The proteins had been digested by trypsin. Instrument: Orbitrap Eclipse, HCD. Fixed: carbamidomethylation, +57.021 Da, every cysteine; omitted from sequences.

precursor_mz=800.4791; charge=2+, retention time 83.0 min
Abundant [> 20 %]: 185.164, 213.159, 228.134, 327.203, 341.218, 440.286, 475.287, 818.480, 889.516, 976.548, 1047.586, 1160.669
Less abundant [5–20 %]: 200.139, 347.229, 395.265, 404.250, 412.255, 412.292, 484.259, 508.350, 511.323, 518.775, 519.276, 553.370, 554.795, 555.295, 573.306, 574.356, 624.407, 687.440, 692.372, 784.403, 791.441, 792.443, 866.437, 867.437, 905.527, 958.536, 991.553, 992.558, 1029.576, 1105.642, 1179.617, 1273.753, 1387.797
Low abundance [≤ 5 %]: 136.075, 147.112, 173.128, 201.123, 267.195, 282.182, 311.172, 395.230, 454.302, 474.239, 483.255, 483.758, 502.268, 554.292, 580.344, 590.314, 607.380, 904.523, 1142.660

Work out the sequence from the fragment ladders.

At charge 2+, a precursor m/z of 800.4791 gives a neutral mass of 1598.944 Da.

y ladder (C-terminus first), start = water + proton (19.018):
y1 147.112: +128.094 = K
y3 347.229: +200.117 = a mass that would fit L/I + S, or T + V
y4 404.250: +57.021 = G
y5 475.287: +71.037 = A
y6 574.356: +99.069 = V
y7 687.440: +113.084 = L/I
y8 818.480: +131.040 = M
y9 889.516: +71.036 = A
y10 976.548: +87.032 = S
y11 1047.586: +71.038 = A
y12 1160.669: +113.083 = L/I
y13 1273.753: +113.084 = L/I
y14 1387.797: +114.044 = N
What remains between the final y ion and the whole peptide (MH+)? 212.15 = a mass that would fit L/I + V

Here is the b series, read from the N-terminus and starting from a proton (1.007):
b2 213.159: +212.152 = a mass that would fit L/I + V
b3 327.203: +114.044 = N
b4 440.286: +113.083 = L/I
b5 553.370: +113.084 = L/I
b6 624.407: +71.037 = A

These steps get as far as <gap 212.152>NLLASAMLVAG<gap 200.117>K, leaving the gaps open. Each L may be isoleucine.

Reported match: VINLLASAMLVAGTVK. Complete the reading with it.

VI weighs 212.152, for the gap of 212.152.
TV weighs 200.116, for the gap of 200.117.
The peptide's calculated mass is 1598.943 Da.

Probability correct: 0.99
Fragment assignments:
147.11	y1
173.13	int(TV-CO)
185.16	a2
200.14	int(IN-CO)
201.12	int(TV)
213.16	b2
228.13	int(IN)
327.20	b3
341.22	int(INL)
347.23	y3
404.25	y4
412.26	int(NLLA)
412.29	a4
440.29	b4
454.30	int(INLL)
475.29	y5
553.37	b5
574.36	y6
607.38	b6-NH3
624.41	b6
687.44	y7
818.48	y8
889.52	y9
958.54	y10-H2O
976.55	y10
1029.58	y11-H2O
1047.59	y11
1142.66	y12-H2O
1160.67	y12
1273.75	y13
1387.80	y14
Looks chimeric with: EIHSTGAGLVAAALISIVPGYISR (3+), giving y6 692.37, y7 791.44, b9 866.44, y8 904.52, y9 991.55